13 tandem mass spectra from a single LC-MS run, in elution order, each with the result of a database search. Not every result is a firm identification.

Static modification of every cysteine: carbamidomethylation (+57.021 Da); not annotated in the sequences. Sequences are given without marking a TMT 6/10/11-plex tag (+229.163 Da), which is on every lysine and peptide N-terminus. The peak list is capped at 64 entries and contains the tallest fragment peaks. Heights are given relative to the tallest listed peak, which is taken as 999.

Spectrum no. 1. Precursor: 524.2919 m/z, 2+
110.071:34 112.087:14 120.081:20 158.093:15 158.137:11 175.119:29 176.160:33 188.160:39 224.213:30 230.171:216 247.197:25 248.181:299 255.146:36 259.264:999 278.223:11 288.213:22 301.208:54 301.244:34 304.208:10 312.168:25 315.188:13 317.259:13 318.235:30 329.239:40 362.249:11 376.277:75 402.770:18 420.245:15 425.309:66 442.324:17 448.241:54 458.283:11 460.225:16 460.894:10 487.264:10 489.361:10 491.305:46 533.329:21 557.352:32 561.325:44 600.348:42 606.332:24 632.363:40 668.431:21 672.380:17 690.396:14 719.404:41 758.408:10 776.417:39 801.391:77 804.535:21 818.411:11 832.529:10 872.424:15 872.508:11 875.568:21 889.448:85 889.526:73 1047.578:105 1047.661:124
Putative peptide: W(diox)LASGPR
Probability correct: 40%
Annotation: imm. R-NH3 112.09, y1-NH3 158.09, y1 175.12, whole tag 230.17, y2-NH3 255.15, y3-NH3 312.17, a1 420.25, b1 448.24, y5 487.26, a2 533.33, b2 561.33, y6 600.35, b3 632.36, b5-H2O 758.41, b5 776.42, parent 1047.58

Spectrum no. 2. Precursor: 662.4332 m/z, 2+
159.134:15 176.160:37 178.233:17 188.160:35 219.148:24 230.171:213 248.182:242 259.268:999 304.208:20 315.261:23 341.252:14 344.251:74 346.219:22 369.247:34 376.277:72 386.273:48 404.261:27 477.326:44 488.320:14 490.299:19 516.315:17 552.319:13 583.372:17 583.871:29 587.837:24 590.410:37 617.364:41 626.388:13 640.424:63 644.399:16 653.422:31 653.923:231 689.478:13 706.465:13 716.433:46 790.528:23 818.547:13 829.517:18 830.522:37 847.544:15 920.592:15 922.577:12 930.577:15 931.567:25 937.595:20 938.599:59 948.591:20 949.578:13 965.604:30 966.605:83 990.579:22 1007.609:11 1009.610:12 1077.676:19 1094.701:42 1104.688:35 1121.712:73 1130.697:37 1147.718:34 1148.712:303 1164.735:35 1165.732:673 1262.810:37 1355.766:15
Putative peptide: RFTVLTK picked at isotope +1
Probability correct: 90%
Matched intensity: 22%; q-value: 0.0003
Annotation: whole tag 230.17, y1 376.28, b1 386.27, y2 477.33, b2-NH3 516.32, y3 590.41, b3-NH3 617.36, parent-NH3++ 653.42, parent-NH3++ 13C 653.92, y4 689.48, b4-NH3 716.43, y5 790.53, b5-NH3 829.52, b5-NH3 13C 830.52, y6 937.60, y6 13C 938.60

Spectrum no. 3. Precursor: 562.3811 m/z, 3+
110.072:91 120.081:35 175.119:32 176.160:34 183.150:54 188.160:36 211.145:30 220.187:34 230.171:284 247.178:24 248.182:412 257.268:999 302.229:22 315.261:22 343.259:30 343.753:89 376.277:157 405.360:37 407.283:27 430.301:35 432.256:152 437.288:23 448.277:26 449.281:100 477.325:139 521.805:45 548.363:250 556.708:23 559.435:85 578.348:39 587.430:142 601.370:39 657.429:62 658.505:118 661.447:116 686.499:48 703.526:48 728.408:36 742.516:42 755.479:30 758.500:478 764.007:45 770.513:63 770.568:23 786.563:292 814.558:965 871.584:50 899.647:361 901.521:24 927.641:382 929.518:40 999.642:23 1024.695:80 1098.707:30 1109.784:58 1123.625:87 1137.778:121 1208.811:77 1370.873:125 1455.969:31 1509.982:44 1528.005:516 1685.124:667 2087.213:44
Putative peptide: KVQLPLATK
Probability correct: 99%
Matched intensity: 51%; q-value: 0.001
Annotation: internal-LP-CO 183.15, internal-LP 211.15, whole tag 230.17, b2++ 343.75, y1 376.28, y2 477.33, y3 548.36, parent-NH3+++ 556.71, a1 559.44, b1 587.43, a2 658.51, y4 661.45, b2 686.50, y5 758.50, a3 786.56, b3 814.56, y6 871.58, a4 899.65, b4 927.64, y7 999.64, b5 1024.70, y8 1098.71, a6 1109.78, b6 1137.78, b7 1208.81

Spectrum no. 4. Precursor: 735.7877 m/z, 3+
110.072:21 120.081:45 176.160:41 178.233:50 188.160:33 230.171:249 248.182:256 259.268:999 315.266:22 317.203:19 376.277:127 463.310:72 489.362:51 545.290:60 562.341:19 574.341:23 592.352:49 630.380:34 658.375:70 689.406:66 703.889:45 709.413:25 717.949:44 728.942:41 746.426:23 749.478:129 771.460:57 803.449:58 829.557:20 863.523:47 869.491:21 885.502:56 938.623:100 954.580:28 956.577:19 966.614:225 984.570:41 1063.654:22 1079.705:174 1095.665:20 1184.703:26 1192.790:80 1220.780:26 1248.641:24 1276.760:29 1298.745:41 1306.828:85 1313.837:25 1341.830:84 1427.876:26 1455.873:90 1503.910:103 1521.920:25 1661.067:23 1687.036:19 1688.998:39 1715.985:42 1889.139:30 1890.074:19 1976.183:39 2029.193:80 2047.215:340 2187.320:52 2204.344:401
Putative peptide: SGGNLLGGVKNPYLK picked at isotope +1
Probability correct: 99%
Matched intensity: 31%; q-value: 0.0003
Annotation: whole tag 230.17, b1 317.20, y1 376.28, y2 489.36, b4 545.29, a5 630.38, b5 658.38, y4 749.48, b6 771.46, y5 863.52, b8 885.50, a9 956.58, b9 984.57, y6 1220.78, a10 1313.84, b10 1341.83, a11 1427.88, b11 1455.87, b13 1715.99, parent 2204.34

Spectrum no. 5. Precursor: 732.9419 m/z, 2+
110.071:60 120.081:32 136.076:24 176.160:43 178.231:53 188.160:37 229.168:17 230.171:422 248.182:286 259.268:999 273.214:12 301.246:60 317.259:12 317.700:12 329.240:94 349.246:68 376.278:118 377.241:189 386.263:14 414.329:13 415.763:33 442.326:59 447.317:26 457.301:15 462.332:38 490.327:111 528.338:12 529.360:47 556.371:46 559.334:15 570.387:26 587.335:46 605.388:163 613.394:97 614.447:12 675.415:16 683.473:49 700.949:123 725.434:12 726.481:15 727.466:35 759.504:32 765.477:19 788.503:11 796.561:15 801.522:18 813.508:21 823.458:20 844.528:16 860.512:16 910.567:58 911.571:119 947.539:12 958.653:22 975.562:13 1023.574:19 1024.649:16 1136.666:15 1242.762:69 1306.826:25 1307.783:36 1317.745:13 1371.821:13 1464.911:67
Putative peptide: VISIW(diox)SAAK
Probability correct: 90%
Matched intensity: 26%; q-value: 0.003
Annotation: whole tag 230.17, a1 301.25, b1 329.24, y1 376.28, a2 414.33, b2 442.33, y2 447.32, b3 529.36, y4 605.39, y5 823.46, b5 860.51, b6 947.54, y7 1023.57, y8 1136.67

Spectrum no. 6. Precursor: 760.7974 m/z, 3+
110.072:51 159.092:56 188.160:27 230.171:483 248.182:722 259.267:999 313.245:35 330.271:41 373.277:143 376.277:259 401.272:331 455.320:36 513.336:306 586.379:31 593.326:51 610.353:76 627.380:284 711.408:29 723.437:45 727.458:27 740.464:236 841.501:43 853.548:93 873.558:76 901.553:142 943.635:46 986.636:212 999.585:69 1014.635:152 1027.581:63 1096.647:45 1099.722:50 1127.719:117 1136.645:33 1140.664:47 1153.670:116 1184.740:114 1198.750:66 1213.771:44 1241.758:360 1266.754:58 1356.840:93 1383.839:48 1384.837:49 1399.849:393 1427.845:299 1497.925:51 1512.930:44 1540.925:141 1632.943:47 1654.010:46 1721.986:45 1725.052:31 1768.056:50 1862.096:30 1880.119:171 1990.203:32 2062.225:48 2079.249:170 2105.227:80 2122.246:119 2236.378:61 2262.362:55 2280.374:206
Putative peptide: LAEAKQQLPNIHTK picked at isotope +2
Probability correct: 20%
Next best: TSLNEVRKIVSSMK picked at isotope +1 (prob. 10%); LAEAKQ(deam)QLPNIHTK picked at isotope +1 (prob. 5%)
Annotation for the leading candidate: imm. H 110.07, whole tag 230.17, y1 376.28, y4 727.46, y5 841.50, b12++ 901.55

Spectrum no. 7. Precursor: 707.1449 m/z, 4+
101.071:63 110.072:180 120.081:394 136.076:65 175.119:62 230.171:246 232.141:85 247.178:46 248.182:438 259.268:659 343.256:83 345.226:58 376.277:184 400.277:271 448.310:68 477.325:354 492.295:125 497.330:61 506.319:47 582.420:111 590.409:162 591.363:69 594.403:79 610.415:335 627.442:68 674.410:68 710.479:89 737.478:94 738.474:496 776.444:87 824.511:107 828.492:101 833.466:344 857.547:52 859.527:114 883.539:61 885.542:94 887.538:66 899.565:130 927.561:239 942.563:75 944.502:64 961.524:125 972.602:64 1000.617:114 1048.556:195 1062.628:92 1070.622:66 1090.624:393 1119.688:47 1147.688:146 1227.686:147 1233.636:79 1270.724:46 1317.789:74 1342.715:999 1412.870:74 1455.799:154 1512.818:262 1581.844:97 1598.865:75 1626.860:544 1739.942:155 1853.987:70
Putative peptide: RLSGGGAVYHDLGNLNFSFITK picked at isotope +1
Probability correct: 98%
Matched intensity: 49%; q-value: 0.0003
Annotation: imm. H 110.07, imm. F 120.08, imm. Y 136.08, whole tag 230.17, y1 376.28, y2 477.33, y3 590.41, y4 737.48, y5 824.51, b7 828.49, a8 899.57, b8 927.56, a9 1062.63, b9 1090.62, b10 1227.69, b11 1342.72, b12 1455.80, b13 1512.82, a14 1598.87, b14 1626.86, b15 1739.94, b16 1853.99

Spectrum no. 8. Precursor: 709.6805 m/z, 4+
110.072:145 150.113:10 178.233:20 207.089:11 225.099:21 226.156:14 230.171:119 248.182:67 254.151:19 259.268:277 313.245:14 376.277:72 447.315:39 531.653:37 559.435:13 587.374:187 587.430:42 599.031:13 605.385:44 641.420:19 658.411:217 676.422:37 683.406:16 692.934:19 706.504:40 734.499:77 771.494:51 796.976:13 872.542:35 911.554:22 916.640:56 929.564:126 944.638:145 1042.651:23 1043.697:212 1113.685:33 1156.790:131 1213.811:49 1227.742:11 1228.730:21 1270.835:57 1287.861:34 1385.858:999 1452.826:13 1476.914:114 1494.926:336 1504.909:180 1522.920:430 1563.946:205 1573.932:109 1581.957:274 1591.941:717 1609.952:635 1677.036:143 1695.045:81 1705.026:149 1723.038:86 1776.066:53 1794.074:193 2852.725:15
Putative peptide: unidentified

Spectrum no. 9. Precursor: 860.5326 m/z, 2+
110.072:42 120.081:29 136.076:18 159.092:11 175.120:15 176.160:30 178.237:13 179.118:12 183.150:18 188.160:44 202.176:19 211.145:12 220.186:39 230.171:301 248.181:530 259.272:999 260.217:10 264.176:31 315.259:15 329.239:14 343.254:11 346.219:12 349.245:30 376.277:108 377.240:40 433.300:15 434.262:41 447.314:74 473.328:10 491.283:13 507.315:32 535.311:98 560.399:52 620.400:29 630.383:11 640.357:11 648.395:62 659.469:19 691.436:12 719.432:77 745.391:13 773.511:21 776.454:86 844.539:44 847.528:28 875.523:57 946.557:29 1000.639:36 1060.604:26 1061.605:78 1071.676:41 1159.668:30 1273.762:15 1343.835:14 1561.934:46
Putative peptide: FGTIAGVANVLAK picked at isotope +1
Probability correct: 99%
Matched intensity: 41%; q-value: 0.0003
Annotation: imm. F 120.08, whole tag 230.17, a1 349.25, y1 376.28, b1 377.24, b2 434.26, y2 447.31, a3 507.32, b3 535.31, y3 560.40, a4 620.40, b4-H2O 630.38, b4 648.40, y4 659.47, a5 691.44, b5 719.43, y5 773.51, b6 776.45, a7 847.53, b7 875.52, b8 946.56, y8 1000.64, b9 1060.60, b9 13C 1061.61, y9 1071.68, b10 1159.67

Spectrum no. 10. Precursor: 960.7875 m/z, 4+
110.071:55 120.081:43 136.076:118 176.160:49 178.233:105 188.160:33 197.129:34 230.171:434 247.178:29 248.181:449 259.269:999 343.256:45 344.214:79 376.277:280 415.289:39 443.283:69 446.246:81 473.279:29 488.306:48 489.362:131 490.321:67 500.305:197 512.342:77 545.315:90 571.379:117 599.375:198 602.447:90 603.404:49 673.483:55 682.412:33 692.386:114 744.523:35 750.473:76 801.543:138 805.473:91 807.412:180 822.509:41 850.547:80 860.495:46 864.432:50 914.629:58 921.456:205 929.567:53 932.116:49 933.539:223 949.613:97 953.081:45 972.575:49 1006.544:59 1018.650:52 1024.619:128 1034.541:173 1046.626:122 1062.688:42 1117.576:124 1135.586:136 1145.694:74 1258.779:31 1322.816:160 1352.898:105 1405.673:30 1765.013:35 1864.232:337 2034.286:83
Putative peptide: TDVFN(deam)GGITYSGSTISM(ox)PGKPGLGIIGAALLK
Probability correct: 95%
Matched intensity: 37%; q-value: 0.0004
Annotation: imm. F 120.08, imm. Y 136.08, whole tag 230.17, y1 376.28, b2 446.25, y2 489.36, internal-PGK 512.34, b3 545.32, y3 602.45, y4 673.48, b4 692.39, y5 744.52, y6 801.54, b5 807.41, b6 864.43, y7 914.63, b7 921.46, y15++ 932.12, a8 1006.54, b8 1034.54, b9-H2O 1117.58, b9 1135.59

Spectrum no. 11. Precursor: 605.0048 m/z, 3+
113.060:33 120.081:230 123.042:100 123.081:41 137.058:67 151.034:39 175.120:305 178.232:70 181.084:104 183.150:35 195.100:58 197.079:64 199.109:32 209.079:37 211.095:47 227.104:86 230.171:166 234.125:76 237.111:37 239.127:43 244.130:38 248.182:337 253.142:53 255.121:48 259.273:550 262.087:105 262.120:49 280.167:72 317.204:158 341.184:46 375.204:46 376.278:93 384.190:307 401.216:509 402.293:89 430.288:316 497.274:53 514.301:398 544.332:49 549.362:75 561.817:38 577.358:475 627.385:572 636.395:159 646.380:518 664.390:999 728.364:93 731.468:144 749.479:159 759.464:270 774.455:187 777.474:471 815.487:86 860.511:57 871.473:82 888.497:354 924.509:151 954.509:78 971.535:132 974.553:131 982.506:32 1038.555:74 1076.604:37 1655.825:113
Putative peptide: SIFSIM(ox)NFLLPER picked at isotope +1
Probability correct: 99%
Matched intensity: 74%; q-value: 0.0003
Annotation: imm. F 120.08, y1 175.12, internal-PE-CO 199.11, internal-PE 227.10, whole tag 230.17, internal-NF-CO 234.13, internal-M(ox)N 262.09, internal-NF 262.12, b1 317.20, internal-NFL 375.20, y3-NH3 384.19, y3 401.22, a2 402.29, b2 430.29, y4-NH3 497.27, y4 514.30, a3 549.36, b3 577.36, y5 627.39, a4 636.40, b4-H2O 646.38, b4 664.39, a5 749.48, b5-H2O 759.46, y6 774.46, b5 777.47, b6-CH4SO 860.51, y7-NH3 871.47, y7 888.50, b6 924.51, y8-CH4SO 971.54, b7-CH4SO 974.55, b7 1038.56

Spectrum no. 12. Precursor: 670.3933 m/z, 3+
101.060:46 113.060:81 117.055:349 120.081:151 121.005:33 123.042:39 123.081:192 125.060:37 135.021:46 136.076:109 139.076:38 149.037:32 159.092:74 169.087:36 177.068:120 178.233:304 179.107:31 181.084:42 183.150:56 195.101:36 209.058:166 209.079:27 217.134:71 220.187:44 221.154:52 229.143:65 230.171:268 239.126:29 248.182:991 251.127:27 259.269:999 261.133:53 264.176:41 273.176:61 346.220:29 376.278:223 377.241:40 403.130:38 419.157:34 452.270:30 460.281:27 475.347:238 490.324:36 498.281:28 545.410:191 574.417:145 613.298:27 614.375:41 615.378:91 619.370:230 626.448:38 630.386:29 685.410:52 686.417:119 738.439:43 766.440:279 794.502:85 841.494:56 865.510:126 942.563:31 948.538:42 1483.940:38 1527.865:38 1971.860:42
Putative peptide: FLEFVTTFGYVVK picked at isotope +1
Probability correct: 99%
Matched intensity: 28%; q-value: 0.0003
Annotation: imm. F 120.08, imm. Y 136.08, whole tag 230.17, y1 376.28, b1 377.24, y2 475.35, b2 490.32, y3 574.42, b3 619.37, a4 738.44, b4 766.44, y5 794.50, b5 865.51, b6-H2O 948.54

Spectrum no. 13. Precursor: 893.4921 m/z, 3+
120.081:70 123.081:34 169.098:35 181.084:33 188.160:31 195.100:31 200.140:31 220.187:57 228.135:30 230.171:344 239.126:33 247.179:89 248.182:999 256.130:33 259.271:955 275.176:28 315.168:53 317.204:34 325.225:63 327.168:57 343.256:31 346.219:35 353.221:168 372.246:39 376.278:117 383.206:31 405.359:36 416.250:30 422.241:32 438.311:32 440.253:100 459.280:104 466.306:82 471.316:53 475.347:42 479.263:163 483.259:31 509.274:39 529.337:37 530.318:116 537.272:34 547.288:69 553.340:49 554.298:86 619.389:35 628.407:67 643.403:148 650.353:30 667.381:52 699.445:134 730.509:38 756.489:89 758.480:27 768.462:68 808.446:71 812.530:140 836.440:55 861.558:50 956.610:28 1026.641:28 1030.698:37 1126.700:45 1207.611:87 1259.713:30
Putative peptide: WIVALFGQDVIPFSITNVESGR picked at isotope +1
Probability correct: 45%
Next best: WIVALFGQDVIPFSITN(deam)VESGR (prob. 30%)
A deamidated peptide is hard to tell from a heavier isotope of the unmodified one.
Annotation for the leading candidate: imm. F 120.08, whole tag 230.17, b1 416.25, b2 529.34, y5 547.29, b3 628.41, b4 699.45, b5 812.53, b9 1259.71

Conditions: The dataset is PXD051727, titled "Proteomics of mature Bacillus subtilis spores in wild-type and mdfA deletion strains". The sample analysed here came from Bacillus subtilis PY79. Recorded for this sample: strain: PY79; material: mature spores; extract: high pH reversed-phase peptide fraction; fraction: 8. The sample was digested using trypsin. Which instrument? Orbitrap Fusion.